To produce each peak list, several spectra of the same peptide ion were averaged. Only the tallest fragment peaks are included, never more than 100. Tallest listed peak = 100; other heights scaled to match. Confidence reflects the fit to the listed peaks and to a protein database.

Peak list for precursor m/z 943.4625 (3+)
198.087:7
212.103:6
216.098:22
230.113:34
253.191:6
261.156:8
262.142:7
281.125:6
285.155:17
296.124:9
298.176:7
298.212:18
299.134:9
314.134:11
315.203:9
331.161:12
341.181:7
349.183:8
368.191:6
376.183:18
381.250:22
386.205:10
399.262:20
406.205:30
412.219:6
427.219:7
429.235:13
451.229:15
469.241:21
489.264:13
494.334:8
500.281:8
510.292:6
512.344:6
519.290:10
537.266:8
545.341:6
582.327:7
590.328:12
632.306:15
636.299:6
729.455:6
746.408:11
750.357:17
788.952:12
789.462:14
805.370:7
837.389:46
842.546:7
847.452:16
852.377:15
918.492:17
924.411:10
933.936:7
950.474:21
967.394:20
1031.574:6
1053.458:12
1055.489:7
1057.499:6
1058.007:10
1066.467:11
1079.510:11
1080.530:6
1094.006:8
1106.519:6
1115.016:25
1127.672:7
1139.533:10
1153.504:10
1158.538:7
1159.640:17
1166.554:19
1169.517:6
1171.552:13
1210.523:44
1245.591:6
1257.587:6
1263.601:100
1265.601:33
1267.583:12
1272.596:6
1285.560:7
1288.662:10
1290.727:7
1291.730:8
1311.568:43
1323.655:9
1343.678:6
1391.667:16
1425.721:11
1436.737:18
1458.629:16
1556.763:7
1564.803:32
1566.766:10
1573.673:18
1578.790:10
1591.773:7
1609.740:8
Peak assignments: y3 +SSR (349.183) | y4 +G (406.205) | y5 +L (519.290) | y6 +A (590.328) | y7 +C[Carbamidomethyl] (750.357) | y8 +S (837.389) | y9 +L (950.474) | y10 +E (1079.510) | y11 +S (1166.554) | y12 +P (1263.601) | y12^2 (632.306) | y13 +Q (1391.667) | y15 +SI (1591.773) | b3 +ALI (298.212) | b4 +T (399.262) | b5 +L (512.344) | y12-18 (1245.591) | y23-17^2 (1257.587) | b4-18 (381.250) | b5-18 (494.334) | PSE-18 internal (296.124) | PSE internal (314.134) | PSEL internal (427.219) | y10 M+1 (1080.530)
Call: ALITLESQEN[Deamidated]HSIQPSELSC[Carbamidomethyl]ALGSSR
Certainty: secure
Share of listed intensity explained: 32%
Cleavages seen: 15 of 25
Protein match: Transcriptional repressor MprA (mprA, P0ACR9)
Protein's organism: Escherichia coli
Order not shown by the fragments: A1-I3, E6-H11, S12-I13, S24-R26

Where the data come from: The sample was sourced from Escherichia coli. MS/MS fragmentation: HCD.